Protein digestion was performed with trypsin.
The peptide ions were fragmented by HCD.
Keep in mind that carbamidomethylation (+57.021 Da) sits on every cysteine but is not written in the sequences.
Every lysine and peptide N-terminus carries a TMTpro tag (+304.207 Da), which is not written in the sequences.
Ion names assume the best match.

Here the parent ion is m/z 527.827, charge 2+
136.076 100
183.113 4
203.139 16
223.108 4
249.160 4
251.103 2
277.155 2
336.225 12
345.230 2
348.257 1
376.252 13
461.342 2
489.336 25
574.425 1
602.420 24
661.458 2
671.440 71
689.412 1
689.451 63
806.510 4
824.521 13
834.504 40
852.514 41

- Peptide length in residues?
  It contains 7 residues.

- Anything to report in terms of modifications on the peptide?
  No reportable modification.

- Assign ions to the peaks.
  [(136.076, "imm. Y"), (203.139, "y2"), (223.108, "internal-SY-CO"), (249.160, "internal-YL-CO"), (251.103, "internal-SY"), (277.155, "internal-YL"), (348.257, "a1"), (376.252, "b1"), (461.342, "a2"), (489.336, "b2"), (574.425, "a3"), (602.420, "b3"), (661.458, "a4"), (671.440, "b4-H2O"), (689.451, "b4"), (824.521, "a5"), (834.504, "b5-H2O"), (852.514, "b5")]

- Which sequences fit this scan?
  AILSYLA, probability 98%

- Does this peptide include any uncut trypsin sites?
  No missed sites.

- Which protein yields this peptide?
  Glutathione S-transferase A4 (Gsta4, P24472), residues 70 to 76.